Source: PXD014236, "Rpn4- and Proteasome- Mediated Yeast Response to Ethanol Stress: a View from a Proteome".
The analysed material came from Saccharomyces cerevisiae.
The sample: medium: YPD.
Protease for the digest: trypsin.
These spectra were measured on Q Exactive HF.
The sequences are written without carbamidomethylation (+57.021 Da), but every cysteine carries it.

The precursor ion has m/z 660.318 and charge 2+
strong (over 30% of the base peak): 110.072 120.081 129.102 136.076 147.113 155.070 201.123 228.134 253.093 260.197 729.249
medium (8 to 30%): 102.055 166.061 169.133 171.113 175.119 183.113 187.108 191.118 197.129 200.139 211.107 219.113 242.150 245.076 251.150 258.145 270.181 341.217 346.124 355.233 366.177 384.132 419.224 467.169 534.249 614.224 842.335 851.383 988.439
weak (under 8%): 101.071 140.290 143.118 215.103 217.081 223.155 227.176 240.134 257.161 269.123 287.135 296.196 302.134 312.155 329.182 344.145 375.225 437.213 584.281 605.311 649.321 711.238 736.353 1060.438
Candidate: FAIHDMTEDLK - 0.99
PTMs: none
Elemental formula: C58H90N14O19S
Explained intensity: 47%
Taxon: Saccharomyces cerevisiae
Neutral mass: 1318.621 Da
Cleavage: one end was not made by the enzyme
Stretches of unproven order: F1-A2, T7-E8
Identified fragments:
110.072 → immonium H
129.102 → y_1-18
147.113 → y_1
120.081 → immonium F
260.197 → y_2
219.113 → b_2
191.118 → a_2
346.124 → internal TED
851.383 → y_7
366.177 → internal IHD
102.055 → immonium E
988.439 → y_8
384.132 → internal HDM
736.353 → y_6
584.281 → b_5
1060.438 → b_9
437.213 → internal AIHD
605.311 → y_5
375.225 → y_3